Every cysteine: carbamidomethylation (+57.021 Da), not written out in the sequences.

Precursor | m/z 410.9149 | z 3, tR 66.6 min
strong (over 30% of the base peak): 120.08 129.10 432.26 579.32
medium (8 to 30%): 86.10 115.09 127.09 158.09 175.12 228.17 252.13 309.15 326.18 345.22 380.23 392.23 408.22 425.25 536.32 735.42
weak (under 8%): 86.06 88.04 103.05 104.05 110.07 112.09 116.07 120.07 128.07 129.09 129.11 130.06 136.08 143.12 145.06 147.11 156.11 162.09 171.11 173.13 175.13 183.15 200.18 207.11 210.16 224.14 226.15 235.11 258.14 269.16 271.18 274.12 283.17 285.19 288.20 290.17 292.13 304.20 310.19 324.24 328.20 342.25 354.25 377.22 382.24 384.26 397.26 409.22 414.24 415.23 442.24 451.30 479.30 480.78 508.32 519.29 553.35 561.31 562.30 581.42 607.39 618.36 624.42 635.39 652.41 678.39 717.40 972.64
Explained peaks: L/I immonium 86.10; R-NH3 immonium 112.09; F immonium 120.08; GL-CO internal 143.12; SG internal 145.06; y1-NH3 158.09; GL internal 171.11; y1 175.12; a2 200.18; FS-CO internal 207.11; b2-H2O 210.16; b2 228.17; FS internal 235.11; SGL internal 258.14; PK[Carbamyl] internal 269.16; y2-NH3 271.18; FSG-H2O internal 274.12; y2 288.20; y5^2+ 290.17; FSG internal 292.13; PK[Carbamyl]G internal 326.18; y3-NH3 328.20; y3 345.22; y4-H2O 414.24; y4-NH3 415.23; VPK[Carbamyl]G internal 425.25; y4 432.26; b4-NH3 479.30; b5-NH3 536.32; b5 553.35; y5-H2O 561.31; y5-NH3 562.30; y5 579.32; a6 624.42; b6-NH3 635.39; b6 652.41; y6 678.39; y7-H2O 717.40; y7 735.42
Peptide call: KVPK[Carbamyl]GVFSGLR, probable
Chemical formula: C56H95N17O14
Intensity explained: 65%
Source protein: Biglycan (BGN, P21810)
Position in protein: 173-183
Taxon: Homo sapiens
Residues whose order the peaks leave open: K1-V2, P3-K4

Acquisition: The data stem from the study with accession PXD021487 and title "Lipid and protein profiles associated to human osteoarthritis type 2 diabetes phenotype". The sample is from Homo sapiens. Digest: trypsin. Fragmentation: HCD; instrument: Q Exactive.